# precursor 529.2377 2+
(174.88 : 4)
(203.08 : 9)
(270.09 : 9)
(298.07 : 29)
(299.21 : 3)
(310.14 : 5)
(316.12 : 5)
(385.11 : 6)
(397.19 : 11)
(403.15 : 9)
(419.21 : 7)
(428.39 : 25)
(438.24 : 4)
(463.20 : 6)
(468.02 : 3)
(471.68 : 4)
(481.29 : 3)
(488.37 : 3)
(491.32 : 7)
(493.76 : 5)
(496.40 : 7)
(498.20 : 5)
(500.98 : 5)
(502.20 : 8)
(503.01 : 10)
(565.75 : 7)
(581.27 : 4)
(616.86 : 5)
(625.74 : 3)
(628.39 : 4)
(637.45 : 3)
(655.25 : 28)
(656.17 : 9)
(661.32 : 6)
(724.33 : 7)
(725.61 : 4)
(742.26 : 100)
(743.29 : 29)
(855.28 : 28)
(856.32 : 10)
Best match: DSLSEESYK
Confidence: high, 99%
Mods: none | Formula: C44H68N10O20 | Precursor mass error: -0.3 ppm | Bond coverage: 6 of 8 | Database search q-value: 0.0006
Peaks accounted for:
m/z 203.08: b2
m/z 298.07: b3-H2O
m/z 310.14: y2
m/z 316.12: b3
m/z 385.11: b4-H2O
m/z 397.19: y3
m/z 403.15: b4
m/z 428.39: y7^2+
m/z 471.68: y8^2+
m/z 655.25: y5
m/z 656.17: y5 M+1
m/z 661.32: b6
m/z 724.33: y6-H2O
m/z 742.26: y6
m/z 743.29: y6 M+1
m/z 855.28: y7
m/z 856.32: y7 M+1

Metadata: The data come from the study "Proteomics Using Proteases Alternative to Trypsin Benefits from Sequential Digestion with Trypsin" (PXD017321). Organism of origin: Schizosaccharomyces pombe OY26. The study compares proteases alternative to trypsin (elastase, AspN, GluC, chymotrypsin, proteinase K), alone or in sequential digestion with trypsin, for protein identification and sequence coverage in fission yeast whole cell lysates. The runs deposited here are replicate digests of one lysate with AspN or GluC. The sample: strain: oy26; material: whole cell lysate; extract: in-gel digest with AspN. Digestion of the proteins employed Asp-N. Measured on LTQ Orbitrap Elite (CID). Expect fragment mass errors of up to 0.5 m/z.